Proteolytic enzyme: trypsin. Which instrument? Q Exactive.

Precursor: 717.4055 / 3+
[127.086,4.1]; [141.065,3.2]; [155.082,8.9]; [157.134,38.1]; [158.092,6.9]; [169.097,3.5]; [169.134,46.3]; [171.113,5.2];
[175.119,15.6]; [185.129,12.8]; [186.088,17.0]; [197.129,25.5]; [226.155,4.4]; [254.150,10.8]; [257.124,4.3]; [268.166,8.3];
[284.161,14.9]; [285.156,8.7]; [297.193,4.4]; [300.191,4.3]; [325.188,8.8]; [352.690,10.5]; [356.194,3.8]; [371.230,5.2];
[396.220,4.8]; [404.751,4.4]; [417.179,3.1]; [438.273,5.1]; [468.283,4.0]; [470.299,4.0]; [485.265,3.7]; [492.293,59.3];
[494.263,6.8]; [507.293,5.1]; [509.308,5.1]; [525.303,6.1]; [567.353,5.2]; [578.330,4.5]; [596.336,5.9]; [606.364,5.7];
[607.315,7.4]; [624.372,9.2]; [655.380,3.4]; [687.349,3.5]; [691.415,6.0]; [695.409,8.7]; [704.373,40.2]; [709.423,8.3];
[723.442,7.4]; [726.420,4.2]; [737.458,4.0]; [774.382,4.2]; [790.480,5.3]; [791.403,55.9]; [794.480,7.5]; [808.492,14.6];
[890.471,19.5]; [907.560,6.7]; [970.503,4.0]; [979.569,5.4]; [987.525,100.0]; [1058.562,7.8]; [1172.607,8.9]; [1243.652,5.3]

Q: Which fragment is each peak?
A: {"y9": 987.525, "y4": 492.293, "y7": 791.403, "int(PV-CO)": 169.134, "y6": 704.373, "a2": 157.134, "int(PV)": 197.129, "y8": 890.471, "int(AN)": 186.088, "y1": 175.119, "int(PVS)": 284.161, "b9": 808.492, "b2": 185.129, "int(GPV)": 254.150, "y6²⁺": 352.690, "int(GP)": 155.082, "y11": 1172.607, "int(GPVA)": 325.188, "int(VAN)": 285.156, "b8": 709.423, "int(IGP)": 268.166, "y10": 1058.562, "y5": 607.315, "y1-NH3": 158.092, "y9²⁺": 494.263, "b10": 907.560, "b8-H2O": 691.415, "b7": 596.336, "y12": 1243.652, "b9-H2O": 790.480, "int(IG)": 171.113, "int(PVASLV)": 567.353, "int(VASL)": 371.230, "b6": 509.308, "b5": 438.273, "b7-H2O": 578.330, "int(SLV)": 300.191, "int(ANA)": 257.124, "y7-NH3": 774.382, "int(GP-CO)": 127.086, "int(PVASL)": 468.283, "y9-NH3": 970.503, "int(VANA)": 356.194, "y9-H2O²⁺": 485.265, "y6-NH3": 687.349, "int(AP)": 169.097, "int(PDGF)": 417.179}

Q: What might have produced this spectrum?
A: AIGPVASLVVANAPVSPDGFLR
Chance of being right: 0.99

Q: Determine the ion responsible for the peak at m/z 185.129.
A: Identity of m/z 185.129: b2 - the first 2 residues (AI), charge 1+.

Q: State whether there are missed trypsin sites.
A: No site was missed.

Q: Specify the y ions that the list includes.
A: y1, y4, y5, y6, y7, y8, y9, y10, y11 and y12.